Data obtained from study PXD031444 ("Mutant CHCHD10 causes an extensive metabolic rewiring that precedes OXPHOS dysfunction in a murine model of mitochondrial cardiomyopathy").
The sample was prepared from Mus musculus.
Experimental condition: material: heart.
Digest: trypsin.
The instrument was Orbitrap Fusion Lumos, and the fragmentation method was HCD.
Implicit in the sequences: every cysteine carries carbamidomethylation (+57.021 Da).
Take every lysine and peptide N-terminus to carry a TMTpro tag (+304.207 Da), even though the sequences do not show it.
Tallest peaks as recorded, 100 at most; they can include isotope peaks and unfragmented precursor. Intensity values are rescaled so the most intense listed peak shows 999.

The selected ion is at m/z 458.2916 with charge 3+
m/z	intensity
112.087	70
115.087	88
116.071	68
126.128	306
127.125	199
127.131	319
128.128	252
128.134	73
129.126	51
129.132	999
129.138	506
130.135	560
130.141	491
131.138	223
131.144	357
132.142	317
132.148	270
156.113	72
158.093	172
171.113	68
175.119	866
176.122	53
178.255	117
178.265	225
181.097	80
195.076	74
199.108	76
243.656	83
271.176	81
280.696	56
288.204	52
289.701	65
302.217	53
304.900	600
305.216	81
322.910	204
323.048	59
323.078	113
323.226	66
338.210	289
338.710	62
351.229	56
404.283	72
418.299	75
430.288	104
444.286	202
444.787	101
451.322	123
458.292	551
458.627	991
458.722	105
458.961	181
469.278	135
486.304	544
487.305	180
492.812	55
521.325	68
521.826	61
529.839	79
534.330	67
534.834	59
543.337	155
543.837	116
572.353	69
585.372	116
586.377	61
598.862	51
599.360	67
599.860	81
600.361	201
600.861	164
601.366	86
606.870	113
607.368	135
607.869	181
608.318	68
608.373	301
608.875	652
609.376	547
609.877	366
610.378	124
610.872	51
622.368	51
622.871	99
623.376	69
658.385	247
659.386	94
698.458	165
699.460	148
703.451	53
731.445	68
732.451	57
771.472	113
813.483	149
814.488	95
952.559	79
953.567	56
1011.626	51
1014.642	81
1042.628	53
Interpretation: VRDIVPTLR (confidence 99%)
Mods: only the fixed ones | Chemical formula: C55[13C]7H110N16[15N]2O16 | Mass error: +0.5 ppm | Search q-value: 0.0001 | From protein: 2-hydroxyacyl-CoA lyase 2 (Ilvbl, Q8BU33) | Observed mass: 1371.853 Da | Residues the ladder does not order: none
Fragment matches:
112.087  R-NH3 immonium
126.128  tag reporter
127.125  tag reporter
127.131  tag reporter
128.128  tag reporter
128.134  tag reporter
129.126  tag reporter
129.132  tag reporter
129.138  tag reporter
130.135  tag reporter
130.141  tag reporter
131.138  tag reporter
131.144  tag reporter
132.142  tag reporter
132.148  tag reporter
158.093  y1-NH3+
175.119  y1+
176.122  y1+ iso1
243.656  y4++
271.176  y2-NH3+
280.696  b2++
288.204  y2+
305.216  tag ion
338.210  b3++
338.710  b3++ iso1
404.283  b1+
444.286  b5++
444.787  b5++ iso1
458.292  prec+++
469.278  y4-NH3+
486.304  y4+
487.305  y4+ iso1
492.812  b6++
534.330  b7-H2O++
534.834  b7-H2O++ iso1
543.337  b7++
543.837  b7++ iso1
585.372  y5+
586.377  y5+ iso1
658.385  b3-NH3+
659.386  b3-NH3+ iso1
698.458  y6+
699.460  y6+ iso1
771.472  b4-NH3+
813.483  y7+
814.488  y7+ iso1
952.559  y8-NH3+
953.567  y8-NH3+ iso1